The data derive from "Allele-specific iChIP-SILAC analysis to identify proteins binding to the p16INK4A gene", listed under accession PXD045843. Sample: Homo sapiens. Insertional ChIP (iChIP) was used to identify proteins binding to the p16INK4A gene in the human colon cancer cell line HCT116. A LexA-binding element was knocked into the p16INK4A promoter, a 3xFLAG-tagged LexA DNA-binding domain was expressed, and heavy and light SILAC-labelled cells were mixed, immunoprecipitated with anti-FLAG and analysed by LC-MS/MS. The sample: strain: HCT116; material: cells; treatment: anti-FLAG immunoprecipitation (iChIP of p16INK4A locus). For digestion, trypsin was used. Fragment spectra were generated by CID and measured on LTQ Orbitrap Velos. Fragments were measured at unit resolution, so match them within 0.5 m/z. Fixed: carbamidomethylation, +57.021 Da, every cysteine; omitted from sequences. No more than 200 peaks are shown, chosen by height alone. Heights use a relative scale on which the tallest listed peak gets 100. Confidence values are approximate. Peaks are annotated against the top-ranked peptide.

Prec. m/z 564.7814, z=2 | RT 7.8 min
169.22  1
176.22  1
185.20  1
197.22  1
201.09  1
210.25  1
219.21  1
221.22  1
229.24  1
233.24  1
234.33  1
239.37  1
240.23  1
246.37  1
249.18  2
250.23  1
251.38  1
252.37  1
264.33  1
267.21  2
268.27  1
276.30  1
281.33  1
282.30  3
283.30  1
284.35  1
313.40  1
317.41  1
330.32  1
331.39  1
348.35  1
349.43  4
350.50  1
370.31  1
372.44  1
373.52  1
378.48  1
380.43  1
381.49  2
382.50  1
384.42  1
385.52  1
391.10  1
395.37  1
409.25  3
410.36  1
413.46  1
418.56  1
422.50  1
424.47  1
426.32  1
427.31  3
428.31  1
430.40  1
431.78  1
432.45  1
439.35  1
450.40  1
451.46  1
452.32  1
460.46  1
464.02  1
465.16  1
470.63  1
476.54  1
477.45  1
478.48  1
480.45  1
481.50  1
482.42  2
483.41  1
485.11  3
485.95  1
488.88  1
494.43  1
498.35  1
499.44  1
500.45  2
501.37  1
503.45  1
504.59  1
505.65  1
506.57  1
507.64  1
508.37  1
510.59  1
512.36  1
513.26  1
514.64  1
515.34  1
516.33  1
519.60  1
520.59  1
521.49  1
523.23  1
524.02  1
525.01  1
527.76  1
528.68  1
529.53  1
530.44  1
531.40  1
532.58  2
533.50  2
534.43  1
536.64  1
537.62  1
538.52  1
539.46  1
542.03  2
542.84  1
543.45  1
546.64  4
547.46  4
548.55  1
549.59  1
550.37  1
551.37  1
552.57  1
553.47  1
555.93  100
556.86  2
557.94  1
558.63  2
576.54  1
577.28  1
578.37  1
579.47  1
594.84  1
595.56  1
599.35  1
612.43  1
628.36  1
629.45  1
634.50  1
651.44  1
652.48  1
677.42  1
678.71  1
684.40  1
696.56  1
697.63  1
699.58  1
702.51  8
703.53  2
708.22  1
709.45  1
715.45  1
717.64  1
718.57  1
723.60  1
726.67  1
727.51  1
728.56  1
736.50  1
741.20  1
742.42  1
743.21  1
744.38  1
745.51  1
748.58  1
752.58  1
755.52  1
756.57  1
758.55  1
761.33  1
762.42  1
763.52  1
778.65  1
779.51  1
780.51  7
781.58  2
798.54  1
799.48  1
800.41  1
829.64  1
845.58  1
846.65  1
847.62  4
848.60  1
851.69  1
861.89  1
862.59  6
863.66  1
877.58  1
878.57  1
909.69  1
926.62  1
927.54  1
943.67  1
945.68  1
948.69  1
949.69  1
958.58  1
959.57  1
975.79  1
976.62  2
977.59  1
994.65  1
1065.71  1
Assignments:
349.43	y3
702.51	y7
862.59	y8
500.45	y9++
427.31	b3
780.51	b7
976.62	b9
409.25	b3-H2O
555.93	precursor-H2O++
350.50	y3 iso1
410.36	b3-H2O iso1
428.31	b3 iso1
703.53	y7 iso1
781.58	b7 iso1
863.66	y8 iso1
977.59	b9 iso1
Likeliest peptide: EHCPAGQPVK[+6.0201] [confident]
Mods: a heavy SILAC label on K10
Elemental formula: C41[13C]6H75N15O15S
Monoisotopic mass: 1127.5489 Da
Matched intensity: 59%
Bonds covered: 5 of 9
Protein: Pre-mRNA-processing-splicing factor 8 (PRPF8, Q6P2Q9)
Protein positions: 433-442
Species: Homo sapiens